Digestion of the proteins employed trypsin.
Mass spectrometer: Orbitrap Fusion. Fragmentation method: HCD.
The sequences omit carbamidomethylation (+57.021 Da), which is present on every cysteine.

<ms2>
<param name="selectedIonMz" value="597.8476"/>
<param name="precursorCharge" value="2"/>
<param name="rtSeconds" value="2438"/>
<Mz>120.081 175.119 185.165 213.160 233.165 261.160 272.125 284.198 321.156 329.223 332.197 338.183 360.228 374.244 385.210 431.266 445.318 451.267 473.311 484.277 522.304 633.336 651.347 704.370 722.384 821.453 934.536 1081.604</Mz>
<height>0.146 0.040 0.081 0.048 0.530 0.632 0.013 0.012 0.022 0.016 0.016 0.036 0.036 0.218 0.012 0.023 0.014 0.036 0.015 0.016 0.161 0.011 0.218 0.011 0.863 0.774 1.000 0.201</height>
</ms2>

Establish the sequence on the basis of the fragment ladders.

Neutral precursor mass: 1193.681 Da, from m/z 597.8476 at charge 2+.

y series, reading in from the C-terminus, initial value water plus a proton (19.018):
y1 175.119: +156.101 = R
y2 338.183: +163.064 = Y
y3 451.267: +113.084 = L/I
y4 522.304: +71.037 = A
y5 651.347: +129.043 = E
y6 722.384: +71.037 = A
y7 821.453: +99.069 = V
y8 934.536: +113.083 = L/I
y9 1081.604: +147.068 = F
MH+ exceeds the last y ion by 113.08, corresponding to L/I

The b ions, taken from the N-terminus, build up from a proton (1.007):
b2 261.160: +260.153 = a mass that would fit F + L/I
b3 374.244: +113.084 = L/I
b4 473.311: +99.067 = V

The assignment is IFLVAEALYR, and calculation gives its mass as 1193.681 Da. The masses do not tell L from I, so that choice is not read from the ladders.

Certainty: firm
Ion assignments: y8 = 934.536, y6 = 722.384, y7 = 821.453, b2 = 261.160, a2 = 233.165, b3 = 374.244, y5 = 651.347, y9 = 1081.604, y4 = 522.304, imm. F = 120.081, int LV-CO = 185.165, int LV = 213.160, y1 = 175.119, int FLV = 360.228, y2 = 338.183, y3 = 451.267, int FLVA = 431.266, y2-NH3 = 321.156, b4 = 473.311, a4 = 445.318, int AEA = 272.125, int LVA = 284.198, int AEAL = 385.210, y6-H2O = 704.370, y5-H2O = 633.336